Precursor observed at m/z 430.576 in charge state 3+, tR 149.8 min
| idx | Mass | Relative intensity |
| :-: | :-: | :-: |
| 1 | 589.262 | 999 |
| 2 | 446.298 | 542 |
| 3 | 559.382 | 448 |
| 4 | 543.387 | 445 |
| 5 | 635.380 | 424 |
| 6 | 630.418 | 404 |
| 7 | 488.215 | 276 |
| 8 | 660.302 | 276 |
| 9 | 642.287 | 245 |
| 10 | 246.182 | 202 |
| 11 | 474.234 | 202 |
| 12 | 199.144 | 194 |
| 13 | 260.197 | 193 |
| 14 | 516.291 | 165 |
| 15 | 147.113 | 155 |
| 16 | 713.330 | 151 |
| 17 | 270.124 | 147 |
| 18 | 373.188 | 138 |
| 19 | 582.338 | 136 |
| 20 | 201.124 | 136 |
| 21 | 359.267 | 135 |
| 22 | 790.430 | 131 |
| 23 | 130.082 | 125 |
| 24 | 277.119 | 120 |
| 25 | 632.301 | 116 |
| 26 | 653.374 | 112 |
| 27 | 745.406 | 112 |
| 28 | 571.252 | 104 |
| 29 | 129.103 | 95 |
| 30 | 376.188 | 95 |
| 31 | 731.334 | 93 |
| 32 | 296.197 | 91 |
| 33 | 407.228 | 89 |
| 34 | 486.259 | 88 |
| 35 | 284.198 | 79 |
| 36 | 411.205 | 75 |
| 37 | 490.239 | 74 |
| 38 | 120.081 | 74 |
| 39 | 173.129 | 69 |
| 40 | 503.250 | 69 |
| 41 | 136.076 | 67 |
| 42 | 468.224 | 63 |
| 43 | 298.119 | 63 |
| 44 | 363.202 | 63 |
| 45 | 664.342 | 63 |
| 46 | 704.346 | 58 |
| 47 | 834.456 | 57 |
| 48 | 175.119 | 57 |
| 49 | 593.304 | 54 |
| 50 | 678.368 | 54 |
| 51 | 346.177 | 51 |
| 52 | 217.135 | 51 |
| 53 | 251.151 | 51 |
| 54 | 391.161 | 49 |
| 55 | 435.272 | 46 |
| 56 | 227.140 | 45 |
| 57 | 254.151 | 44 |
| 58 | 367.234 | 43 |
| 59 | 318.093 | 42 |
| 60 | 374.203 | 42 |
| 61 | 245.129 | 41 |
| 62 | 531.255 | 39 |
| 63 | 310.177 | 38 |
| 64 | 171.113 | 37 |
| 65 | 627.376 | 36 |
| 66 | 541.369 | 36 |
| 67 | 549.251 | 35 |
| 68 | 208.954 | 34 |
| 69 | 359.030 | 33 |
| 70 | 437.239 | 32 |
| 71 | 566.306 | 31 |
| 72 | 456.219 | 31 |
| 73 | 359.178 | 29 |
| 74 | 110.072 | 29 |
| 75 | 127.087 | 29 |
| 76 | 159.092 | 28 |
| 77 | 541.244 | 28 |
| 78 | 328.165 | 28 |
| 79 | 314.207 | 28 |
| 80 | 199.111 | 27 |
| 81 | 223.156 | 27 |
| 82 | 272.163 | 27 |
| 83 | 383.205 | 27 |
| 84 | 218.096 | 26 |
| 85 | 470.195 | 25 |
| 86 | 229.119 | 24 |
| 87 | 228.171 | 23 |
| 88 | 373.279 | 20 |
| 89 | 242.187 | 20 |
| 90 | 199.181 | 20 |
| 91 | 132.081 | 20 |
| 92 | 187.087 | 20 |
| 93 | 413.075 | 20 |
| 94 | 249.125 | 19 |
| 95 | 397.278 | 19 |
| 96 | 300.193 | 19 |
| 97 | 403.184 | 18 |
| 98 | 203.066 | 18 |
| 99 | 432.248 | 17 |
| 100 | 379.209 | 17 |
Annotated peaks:
120.081	imm. F
129.103	y(1)-H2O
147.113	y(1)
171.113	a(2)
173.129	internal-LS-CO
199.111	b(2)
201.124	internal-LS
217.135	internal-PF-CO
228.171	y(2)-H2O
245.129	internal-PF
246.182	y(2)
254.151	internal-ALS-H2O
272.163	internal-ALS
296.197	internal-LSI-H2O
300.193	internal-SIV
314.207	internal-LSI
328.165	b(3)-H2O
346.177	b(3)
359.267	y(3)
373.188	internal-PFQ
391.161	internal-FQD
446.298	y(4)
456.219	b(4)-H2O
474.234	b(4)
488.215	internal-PFQD
541.369	y(5)-H2O
559.382	y(5)
571.252	b(5)-H2O
589.262	b(5)
630.418	y(6)
632.301	a(6)
642.287	b(6)-H2O
660.302	b(6)
713.330	b(7)-H2O
731.334	b(7)
Possible peptides:
* TPFQDAALSIVK	0.99
Elemental formula: C59H96N14O18 | Theoretical neutral mass: 1288.7027 Da | Matched intensity: 55% | Cleavages seen: 10 of 11 | Residues the ladder does not order: T1-P2

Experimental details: Species listed for the study: Homo sapiens and Toxoplasma gondii RH. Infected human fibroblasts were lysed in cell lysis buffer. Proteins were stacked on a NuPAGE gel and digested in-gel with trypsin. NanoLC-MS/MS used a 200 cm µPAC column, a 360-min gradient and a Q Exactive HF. Conditions of this sample: strain: RH AP2XII-1 mAID / AP2XI-2 mAID; material: infected human foreskin fibroblast cells; genotype: AP2XII-1 and AP2XI-2 conditional double knockdown (auxin-inducible degron); treatment: indole-3-acetic acid (AP2 depletion); time: 48 h; medium: DMEM with 10% fetal bovine serum. The enzyme used for digestion was trypsin. Acquisition was done on Q Exactive HF.